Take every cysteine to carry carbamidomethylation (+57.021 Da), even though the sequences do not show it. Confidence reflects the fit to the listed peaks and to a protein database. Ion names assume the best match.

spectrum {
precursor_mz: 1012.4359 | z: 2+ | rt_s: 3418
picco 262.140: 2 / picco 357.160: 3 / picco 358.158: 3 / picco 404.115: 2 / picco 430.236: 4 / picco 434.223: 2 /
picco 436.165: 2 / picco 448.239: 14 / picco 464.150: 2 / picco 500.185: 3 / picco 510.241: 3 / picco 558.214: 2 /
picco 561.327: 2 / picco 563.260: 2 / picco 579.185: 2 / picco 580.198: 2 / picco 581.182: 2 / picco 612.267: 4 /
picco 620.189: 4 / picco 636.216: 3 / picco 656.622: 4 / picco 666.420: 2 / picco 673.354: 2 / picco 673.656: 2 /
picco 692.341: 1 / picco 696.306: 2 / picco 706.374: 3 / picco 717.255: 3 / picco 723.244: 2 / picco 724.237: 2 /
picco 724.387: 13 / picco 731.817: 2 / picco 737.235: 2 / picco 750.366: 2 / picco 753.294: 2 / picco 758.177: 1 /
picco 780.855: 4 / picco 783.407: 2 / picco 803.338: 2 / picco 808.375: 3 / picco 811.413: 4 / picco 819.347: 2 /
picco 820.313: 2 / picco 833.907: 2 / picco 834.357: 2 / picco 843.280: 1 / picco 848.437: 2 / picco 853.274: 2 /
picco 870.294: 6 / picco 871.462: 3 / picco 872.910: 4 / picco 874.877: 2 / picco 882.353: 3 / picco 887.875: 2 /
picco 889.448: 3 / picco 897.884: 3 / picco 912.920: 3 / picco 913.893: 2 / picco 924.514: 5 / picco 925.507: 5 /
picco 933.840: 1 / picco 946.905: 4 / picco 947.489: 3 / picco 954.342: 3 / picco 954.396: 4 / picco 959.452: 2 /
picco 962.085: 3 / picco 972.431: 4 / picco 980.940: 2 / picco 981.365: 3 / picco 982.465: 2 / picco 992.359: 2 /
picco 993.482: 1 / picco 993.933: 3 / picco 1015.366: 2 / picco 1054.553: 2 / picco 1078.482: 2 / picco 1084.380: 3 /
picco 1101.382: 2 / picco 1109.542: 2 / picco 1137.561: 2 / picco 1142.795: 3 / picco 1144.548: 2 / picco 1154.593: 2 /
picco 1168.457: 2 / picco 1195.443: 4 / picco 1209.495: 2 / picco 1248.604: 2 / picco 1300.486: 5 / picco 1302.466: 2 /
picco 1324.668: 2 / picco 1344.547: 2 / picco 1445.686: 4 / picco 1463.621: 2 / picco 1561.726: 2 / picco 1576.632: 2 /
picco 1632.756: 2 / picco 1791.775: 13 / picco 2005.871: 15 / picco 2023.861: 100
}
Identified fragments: 262.140 = y(2), 448.239 = y(4), 561.327 = y(5), 724.387 = y(6), 811.413 = y(7), 924.514 = y(8), 1154.593 = y(10), 1445.686 = y(13), 780.855 = y(14)^2, 1791.775 = y(16), 946.905 = y(17)^2, 579.185 = b(5), 636.216 = b(6), 723.244 = b(7), 870.294 = b(8), 1300.486 = b(12), 1576.632 = b(14), 430.236 = y(4)-H2O, 706.374 = y(6)-H2O, 1137.561 = y(10)-NH3, 1324.668 = y(12)-CH4SO, 887.875 = y(16)-NH3^2, 1195.443 = b(11)-H2O, 2023.861 = precursor
Interpretation: MTCADGSM[Oxidation]TELSYISVDK (prob. 99%)
Calculated monoisotopic mass: 2022.8584 Da
Precursor error: -0.6 ppm
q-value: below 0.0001
Observed mass: 2022.857 Da
Order taken from the database: C3-A4, T9-E10, S15-V16, D17-K18

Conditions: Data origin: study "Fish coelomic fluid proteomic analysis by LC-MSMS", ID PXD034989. The proteins had been digested by trypsin. Measured on timsTOF Pro.